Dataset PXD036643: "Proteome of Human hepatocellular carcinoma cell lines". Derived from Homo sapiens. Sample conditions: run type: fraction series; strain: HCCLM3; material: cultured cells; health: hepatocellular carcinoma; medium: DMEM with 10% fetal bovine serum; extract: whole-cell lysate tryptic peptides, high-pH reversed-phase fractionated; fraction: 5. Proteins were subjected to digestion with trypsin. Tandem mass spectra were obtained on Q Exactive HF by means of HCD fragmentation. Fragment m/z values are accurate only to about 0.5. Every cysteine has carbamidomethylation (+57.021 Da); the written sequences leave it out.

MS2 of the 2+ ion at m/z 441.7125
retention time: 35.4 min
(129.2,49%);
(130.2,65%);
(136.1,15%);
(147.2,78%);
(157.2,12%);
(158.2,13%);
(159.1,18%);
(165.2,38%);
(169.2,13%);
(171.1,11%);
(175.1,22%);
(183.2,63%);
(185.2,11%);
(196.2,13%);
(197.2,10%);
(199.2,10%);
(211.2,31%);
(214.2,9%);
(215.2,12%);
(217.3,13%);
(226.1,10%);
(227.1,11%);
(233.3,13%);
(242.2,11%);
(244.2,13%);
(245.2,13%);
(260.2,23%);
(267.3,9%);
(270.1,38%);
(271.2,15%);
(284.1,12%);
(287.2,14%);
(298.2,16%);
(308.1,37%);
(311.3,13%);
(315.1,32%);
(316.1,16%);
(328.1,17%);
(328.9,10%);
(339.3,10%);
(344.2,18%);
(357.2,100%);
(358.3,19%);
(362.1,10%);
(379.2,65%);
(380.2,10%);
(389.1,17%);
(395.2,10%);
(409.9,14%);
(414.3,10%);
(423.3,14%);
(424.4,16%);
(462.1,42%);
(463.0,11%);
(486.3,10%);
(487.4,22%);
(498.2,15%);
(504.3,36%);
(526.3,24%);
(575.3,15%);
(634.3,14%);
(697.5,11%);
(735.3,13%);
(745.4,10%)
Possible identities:
1. M[+15.9949]CAFPIK, probability 99%
Modified residues: oxidation on M1
Elemental formula: C39H63N9O10S2
Error: -3.9 ppm
Bonds covered: 6 of 6
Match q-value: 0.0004
Source protein: Hepatocyte growth factor receptor (MET, P08581)
Taxon: Homo sapiens
Observed mass: 881.410 Da
Ion assignments: [(147.2, "y1"), (242.2, "y2-H2O"), (260.2, "y2"), (308.1, "b2"), (339.3, "y3-H2O"), (357.2, "y3"), (358.3, "y3 isotope"), (379.2, "b3"), (380.2, "b3 isotope"), (504.3, "y4"), (575.3, "y5"), (735.3, "y6")]